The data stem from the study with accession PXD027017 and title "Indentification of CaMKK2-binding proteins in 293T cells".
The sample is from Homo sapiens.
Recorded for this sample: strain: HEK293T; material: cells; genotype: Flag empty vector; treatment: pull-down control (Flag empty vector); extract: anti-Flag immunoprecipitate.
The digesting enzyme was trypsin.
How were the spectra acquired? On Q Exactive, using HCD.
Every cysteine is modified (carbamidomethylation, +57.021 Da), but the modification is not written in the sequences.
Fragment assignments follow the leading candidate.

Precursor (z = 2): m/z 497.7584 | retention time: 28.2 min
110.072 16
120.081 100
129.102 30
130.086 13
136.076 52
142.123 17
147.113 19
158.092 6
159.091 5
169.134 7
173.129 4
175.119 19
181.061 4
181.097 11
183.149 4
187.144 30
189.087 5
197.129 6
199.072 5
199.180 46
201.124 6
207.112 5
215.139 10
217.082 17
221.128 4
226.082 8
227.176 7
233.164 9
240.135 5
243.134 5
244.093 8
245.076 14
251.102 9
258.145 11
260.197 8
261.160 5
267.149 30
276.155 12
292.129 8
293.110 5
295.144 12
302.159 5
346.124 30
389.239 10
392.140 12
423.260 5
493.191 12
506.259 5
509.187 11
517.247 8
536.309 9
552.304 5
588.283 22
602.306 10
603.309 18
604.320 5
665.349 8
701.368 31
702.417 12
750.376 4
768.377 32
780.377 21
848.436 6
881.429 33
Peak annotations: imm. F at 120.081 | y1-H2O at 129.102 | y1-NH3 at 130.086 | y1 at 147.113 | a2 at 187.144 | b2-H2O at 197.129 | b2 at 215.139 | y2-H2O at 258.145 | y2 at 276.155 | TDE internal at 346.124 | y3 at 389.239 | TDEF internal at 493.191 | y4 at 536.309 | y5 at 665.349 | y6 at 780.377 | y7 at 881.429
Peptide call: ITDEFIEK - 99%
Molecular formula: C45H71N9O16; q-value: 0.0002; Protein: LIX1-like protein (LIX1L, Q8IVB5); Position in protein: 182-189; Observed mass: 993.502 Da